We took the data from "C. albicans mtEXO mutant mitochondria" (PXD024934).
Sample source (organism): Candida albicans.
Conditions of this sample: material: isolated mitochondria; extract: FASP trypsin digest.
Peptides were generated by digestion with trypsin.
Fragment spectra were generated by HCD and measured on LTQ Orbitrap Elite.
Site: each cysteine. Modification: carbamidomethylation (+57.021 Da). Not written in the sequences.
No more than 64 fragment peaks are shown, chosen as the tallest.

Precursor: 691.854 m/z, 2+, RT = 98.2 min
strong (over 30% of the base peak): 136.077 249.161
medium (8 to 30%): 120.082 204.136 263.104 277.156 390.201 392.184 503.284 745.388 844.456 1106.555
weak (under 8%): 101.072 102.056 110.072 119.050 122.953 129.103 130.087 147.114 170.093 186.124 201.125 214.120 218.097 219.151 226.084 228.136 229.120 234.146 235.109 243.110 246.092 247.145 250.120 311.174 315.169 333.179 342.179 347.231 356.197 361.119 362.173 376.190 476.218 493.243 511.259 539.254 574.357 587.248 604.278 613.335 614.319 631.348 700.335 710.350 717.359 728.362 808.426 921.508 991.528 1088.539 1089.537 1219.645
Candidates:
1) YIDFVNQLGEGK, confident, 99%
Formula: C63H95N15O20; Monoisotopic mass: 1381.6878 Da; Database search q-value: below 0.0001; Protein match: Csp37p (CSP37, Q5A9D4); Location: 114-125; Taxon: Candida albicans; Precursor neutral mass: 1381.693 Da; Order taken from the database: none
Interpreted peaks: 101.072 imm(Q) | 102.056 imm(E) | 120.082 imm(F) | 129.103 y1-H2O | 130.087 y1-NH3 | 136.077 imm(Y) | 147.114 y1 | 186.124 y2-H2O | 201.125 ID-CO internal | 204.136 y2 | 214.120 VN internal | 219.151 FV-CO internal | 229.120 ID internal | 235.109 DF-CO internal | 243.110 NQ internal | 247.145 FV internal | 249.161 a2 | 263.104 DF internal | 277.156 b2 | 315.169 y3-H2O | 333.179 y3 | 342.179 VNQ internal | 356.197 NQL internal | 362.173 DFV internal | 376.190 IDF internal | 390.201 y4 | 392.184 b3 | 476.218 DFVN internal | 503.284 y5 | 511.259 a4 | 539.254 b4 | 613.335 y6-H2O | 614.319 y6-NH3 | 631.348 y6 | 728.362 y7-NH3 | 745.388 y7 | 844.456 y8 | 991.528 y9 | 1088.539 y10-H2O | 1089.537 y10-NH3 | 1106.555 y10 | 1219.645 y11